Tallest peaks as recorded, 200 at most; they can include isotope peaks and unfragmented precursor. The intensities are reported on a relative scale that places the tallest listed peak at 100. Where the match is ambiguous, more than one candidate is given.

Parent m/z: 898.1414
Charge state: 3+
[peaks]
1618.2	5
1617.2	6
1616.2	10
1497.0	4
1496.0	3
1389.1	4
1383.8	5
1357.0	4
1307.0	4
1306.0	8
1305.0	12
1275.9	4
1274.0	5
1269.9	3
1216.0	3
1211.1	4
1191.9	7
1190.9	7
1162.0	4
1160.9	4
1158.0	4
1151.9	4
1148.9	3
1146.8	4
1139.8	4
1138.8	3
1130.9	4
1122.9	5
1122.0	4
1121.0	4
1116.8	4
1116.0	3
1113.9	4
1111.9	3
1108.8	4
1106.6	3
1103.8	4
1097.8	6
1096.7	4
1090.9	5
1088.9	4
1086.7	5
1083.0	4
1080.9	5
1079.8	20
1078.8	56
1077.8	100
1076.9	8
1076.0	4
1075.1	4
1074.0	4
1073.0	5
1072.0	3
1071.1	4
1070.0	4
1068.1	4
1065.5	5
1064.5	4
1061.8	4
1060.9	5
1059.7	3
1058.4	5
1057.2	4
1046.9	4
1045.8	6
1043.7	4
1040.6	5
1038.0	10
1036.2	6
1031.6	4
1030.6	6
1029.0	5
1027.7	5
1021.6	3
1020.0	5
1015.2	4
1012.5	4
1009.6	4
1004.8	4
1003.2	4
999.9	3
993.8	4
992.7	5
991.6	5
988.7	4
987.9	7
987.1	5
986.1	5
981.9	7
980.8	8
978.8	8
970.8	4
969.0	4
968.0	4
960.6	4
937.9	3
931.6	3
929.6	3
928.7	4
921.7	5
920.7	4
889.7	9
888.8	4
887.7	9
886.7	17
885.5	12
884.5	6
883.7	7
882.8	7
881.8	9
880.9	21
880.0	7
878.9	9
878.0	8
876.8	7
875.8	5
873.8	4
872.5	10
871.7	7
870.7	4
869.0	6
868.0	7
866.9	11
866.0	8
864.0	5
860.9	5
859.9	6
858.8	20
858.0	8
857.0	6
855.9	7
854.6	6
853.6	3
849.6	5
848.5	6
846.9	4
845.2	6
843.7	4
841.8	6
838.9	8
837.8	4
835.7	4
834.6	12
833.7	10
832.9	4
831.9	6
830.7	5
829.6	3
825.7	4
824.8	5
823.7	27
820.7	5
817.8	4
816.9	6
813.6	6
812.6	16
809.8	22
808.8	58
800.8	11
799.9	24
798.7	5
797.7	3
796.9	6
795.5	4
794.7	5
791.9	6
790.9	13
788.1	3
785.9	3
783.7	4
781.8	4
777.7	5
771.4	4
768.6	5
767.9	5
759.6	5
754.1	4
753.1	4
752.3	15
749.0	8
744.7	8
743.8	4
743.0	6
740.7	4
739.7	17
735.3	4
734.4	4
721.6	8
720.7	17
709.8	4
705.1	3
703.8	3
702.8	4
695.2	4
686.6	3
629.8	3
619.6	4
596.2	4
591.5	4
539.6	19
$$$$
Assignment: AKVELSSTTQTEINLPFITADASGAK
Estimated confidence: probable
Other possibilities: none found
Formula: C117H194N30O42 | Calculated monoisotopic mass: 2691.3967 Da | Error: +2.1 ppm | Matched intensity: 28% | Bonds covered: 10 of 25 | Residues the ladder does not order: A1-L5, S6-Q10, P16-F17, A20-K26
Assigned peaks:
619.6,y7
720.7,y8
833.7,y9
1077.8,y11
539.6,y11²⁺
1190.9,y12
1305.0,y13
1076.9,y21²⁺
1045.8,b10
1146.8,b11
1275.9,b12
752.3,b14²⁺
1616.2,b15
808.8,b15²⁺
1038.0,b19²⁺
799.9,b15-H2O²⁺
889.7,a9
721.6,y8 M+1
1046.9,b10 M+1
1078.8,y11 M+1
1306.0,y13 M+1
1617.2,b15 M+1

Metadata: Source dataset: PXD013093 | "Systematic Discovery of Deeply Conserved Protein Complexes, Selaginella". The origin of the sample is Selaginella moellendorffii. The enzyme used for digestion was trypsin. The experiment used Orbitrap Fusion Lumos as its mass spectrometer. Fragment masses are of low resolution, good to about 0.5 m/z.